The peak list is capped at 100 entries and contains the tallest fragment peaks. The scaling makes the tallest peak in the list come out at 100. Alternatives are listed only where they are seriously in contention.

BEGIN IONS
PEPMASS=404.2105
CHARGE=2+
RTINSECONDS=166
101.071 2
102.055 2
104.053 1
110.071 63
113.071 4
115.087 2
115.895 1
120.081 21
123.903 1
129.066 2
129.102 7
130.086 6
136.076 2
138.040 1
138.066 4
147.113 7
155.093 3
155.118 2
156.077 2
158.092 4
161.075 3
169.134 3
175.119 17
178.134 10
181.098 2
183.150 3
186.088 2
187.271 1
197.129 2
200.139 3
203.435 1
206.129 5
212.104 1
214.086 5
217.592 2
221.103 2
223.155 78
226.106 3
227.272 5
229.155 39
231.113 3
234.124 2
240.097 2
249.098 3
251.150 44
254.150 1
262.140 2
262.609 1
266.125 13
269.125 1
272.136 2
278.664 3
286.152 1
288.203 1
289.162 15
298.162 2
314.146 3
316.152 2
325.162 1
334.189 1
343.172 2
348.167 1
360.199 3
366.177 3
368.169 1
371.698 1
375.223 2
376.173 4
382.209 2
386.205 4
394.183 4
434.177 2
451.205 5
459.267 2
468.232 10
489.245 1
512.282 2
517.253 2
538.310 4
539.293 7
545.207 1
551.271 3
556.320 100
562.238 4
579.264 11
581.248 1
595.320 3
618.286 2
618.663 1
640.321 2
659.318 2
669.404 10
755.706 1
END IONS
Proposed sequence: HQQGQPL (confidence 80%)
Peak labels: imm(Q) at 101.071, imm(H) at 110.071, b4-NH3^2+ at 217.592, b4^2+ at 226.106, y2 at 229.155, b2-NH3 at 249.098, b2 at 266.125, int QQG at 314.146, b3-H2O at 376.173, b3 at 394.183, b4-NH3 at 434.177, b4 at 451.205, a5 at 551.271, b5-NH3 at 562.238, b5 at 579.264

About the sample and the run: Peptides were produced with trypsin as the protease. The fragments were produced by HCD.